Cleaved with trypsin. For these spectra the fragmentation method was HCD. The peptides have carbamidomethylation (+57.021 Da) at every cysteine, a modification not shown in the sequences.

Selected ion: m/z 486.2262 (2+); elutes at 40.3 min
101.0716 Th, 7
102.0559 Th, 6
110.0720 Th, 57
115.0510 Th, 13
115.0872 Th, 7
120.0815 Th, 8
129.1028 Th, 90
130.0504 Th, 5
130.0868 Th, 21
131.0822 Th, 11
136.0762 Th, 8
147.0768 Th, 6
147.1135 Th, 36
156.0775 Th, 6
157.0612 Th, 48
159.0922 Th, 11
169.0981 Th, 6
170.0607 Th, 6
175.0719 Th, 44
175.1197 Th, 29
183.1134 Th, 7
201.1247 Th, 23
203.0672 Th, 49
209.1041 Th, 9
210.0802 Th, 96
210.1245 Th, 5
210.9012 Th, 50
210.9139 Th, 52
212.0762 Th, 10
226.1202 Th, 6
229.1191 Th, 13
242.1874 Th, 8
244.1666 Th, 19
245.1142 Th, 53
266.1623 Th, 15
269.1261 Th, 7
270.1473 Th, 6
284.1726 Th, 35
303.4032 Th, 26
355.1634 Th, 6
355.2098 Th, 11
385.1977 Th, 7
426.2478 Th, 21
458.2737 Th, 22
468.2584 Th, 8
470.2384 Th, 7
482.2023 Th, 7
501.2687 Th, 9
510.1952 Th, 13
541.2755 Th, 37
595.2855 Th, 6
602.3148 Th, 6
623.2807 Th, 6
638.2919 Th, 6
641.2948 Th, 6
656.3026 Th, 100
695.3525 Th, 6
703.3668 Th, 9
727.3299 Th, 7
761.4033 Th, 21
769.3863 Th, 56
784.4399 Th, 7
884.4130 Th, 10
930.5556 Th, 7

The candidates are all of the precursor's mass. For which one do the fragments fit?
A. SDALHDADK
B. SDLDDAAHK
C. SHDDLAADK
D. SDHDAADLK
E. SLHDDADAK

Candidate B.

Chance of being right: 0.99
What each peak is: 110.0720 (imm. H); 129.1028 (y1-H2O); 130.0868 (y1-NH3); 147.1135 (y1); 175.0719 (a2); 203.0672 (b2); 266.1623 (y2-H2O); 284.1726 (y2); 355.2098 (y3); 385.1977 (y7 2+); 426.2478 (y4); 541.2755 (y5); 638.2919 (y6-H2O); 656.3026 (y6); 769.3863 (y7); 884.4130 (y8)